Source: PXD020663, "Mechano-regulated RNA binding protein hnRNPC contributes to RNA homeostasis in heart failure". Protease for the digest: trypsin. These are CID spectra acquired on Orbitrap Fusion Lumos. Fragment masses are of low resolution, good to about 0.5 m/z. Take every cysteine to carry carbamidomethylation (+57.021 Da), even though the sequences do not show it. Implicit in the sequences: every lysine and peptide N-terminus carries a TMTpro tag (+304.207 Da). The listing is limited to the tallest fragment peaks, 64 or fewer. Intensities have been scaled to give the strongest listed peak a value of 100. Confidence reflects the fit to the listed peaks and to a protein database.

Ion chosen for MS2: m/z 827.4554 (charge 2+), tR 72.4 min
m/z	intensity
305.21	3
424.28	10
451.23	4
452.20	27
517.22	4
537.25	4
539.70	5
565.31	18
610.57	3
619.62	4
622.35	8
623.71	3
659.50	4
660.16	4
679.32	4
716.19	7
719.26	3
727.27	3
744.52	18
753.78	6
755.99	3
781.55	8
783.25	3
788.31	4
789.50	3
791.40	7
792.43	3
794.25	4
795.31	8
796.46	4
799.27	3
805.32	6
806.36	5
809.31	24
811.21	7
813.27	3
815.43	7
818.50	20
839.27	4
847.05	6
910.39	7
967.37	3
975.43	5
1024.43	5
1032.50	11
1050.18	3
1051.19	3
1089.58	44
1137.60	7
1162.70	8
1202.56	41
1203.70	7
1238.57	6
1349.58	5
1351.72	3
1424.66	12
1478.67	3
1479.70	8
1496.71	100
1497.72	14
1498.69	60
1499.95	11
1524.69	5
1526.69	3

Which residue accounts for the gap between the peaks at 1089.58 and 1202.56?
It works out to 112.98, which fits leucine or isoleucine (L/I) (residue mass 113.08).

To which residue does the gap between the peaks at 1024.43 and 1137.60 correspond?
The observed gap, 113.17, agrees with the residue mass of leucine or isoleucine (L/I), 113.08.

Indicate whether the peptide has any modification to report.
No, none to report.

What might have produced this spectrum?
* FLGGCAGGLTLGAR, 0.99

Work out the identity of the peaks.
517.22 y_5
744.52 y_8
815.43 y_9
975.43 y_10
1032.50 y_11
1089.58 y_12
1202.56 y_13
452.20 b_1
565.31 b_2
622.35 b_3
679.32 b_4
839.27 b_5
910.39 b_6
967.37 b_7
1024.43 b_8
1137.60 b_9
1238.57 b_10
1351.72 b_11
1479.70 b_13
424.28 a_1
537.25 a_2
818.50 precursor-18^2+
1203.70 y_13 iso1